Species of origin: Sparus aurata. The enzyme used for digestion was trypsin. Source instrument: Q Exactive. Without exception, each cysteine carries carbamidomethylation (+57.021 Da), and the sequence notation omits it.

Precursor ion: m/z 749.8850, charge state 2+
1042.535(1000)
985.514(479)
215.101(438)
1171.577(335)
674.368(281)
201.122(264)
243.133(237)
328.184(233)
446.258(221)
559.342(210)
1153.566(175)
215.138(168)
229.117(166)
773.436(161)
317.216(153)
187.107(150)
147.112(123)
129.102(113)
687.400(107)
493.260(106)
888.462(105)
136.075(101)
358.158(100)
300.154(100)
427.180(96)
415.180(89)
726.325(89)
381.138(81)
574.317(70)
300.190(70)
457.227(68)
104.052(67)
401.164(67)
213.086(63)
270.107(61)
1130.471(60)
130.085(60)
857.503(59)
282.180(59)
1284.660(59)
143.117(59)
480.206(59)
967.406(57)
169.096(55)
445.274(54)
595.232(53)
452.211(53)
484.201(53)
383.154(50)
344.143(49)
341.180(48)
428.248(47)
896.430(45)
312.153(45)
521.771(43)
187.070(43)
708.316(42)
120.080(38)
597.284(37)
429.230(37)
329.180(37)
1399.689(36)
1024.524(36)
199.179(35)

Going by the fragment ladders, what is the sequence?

Given a precursor m/z of 749.8850 and a charge of 2+, the neutral mass equals 1497.755 Da.

Starting from water plus a proton (19.018), the y series reads from the C-terminus:
y1 147.112: +128.094 = K
y3 317.216: +170.104 = a gap, perhaps A + V, or G + L/I
y4 446.258: +129.042 = E
y5 559.342: +113.084 = L/I
y6 674.368: +115.026 = D
y7 773.436: +99.068 = V
y8 888.462: +115.026 = D
y9 985.514: +97.052 = P
y10 1042.535: +57.021 = G
y11 1171.577: +129.042 = E
y12 1284.660: +113.083 = L/I
y13 1399.689: +115.029 = D
Taking the last y ion from MH+ leaves 99.07 = V

b series from the N-terminal end, starting value H+ (1.007):
b2 215.101: +214.094 = a gap, perhaps D + V
b3 328.184: +113.083 = L/I
b4 457.227: +129.043 = E
b(n) 726.325: +269.098 = an open gap

What the steps support is VDLEGPDVDLE(170.104 Da)K; they leave the rest open. L is written for L/I.

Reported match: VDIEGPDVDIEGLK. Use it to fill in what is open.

- GL: calculated 170.106, observed 170.104
Whole peptide: calculated 1497.756 Da, measured 1497.755.

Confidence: high
Fragment matches:
129.10 y1-H2O
130.09 y1-NH3
147.11 y1
187.07 int EG
187.11 a2
201.12 int DI-CO
213.09 int PD
215.10 b2
215.14 int IE-CO
229.12 int DI
243.13 int IE
270.11 int GPD
300.15 int IEG
300.19 a3
312.15 int PDV
317.22 y3
328.18 b3
358.16 int DIE
415.18 int DIEG
427.18 int PDVD
428.25 y4-H2O
429.23 y4-NH3
446.26 y4
457.23 b4
493.26 y9²⁺
521.77 y10²⁺
559.34 y5
674.37 y6
708.32 b7-H2O
726.33 b7
773.44 y7
888.46 y8
985.51 y9
1024.52 y10-H2O
1042.54 y10
1153.57 y11-H2O
1171.58 y11
1284.66 y12
1399.69 y13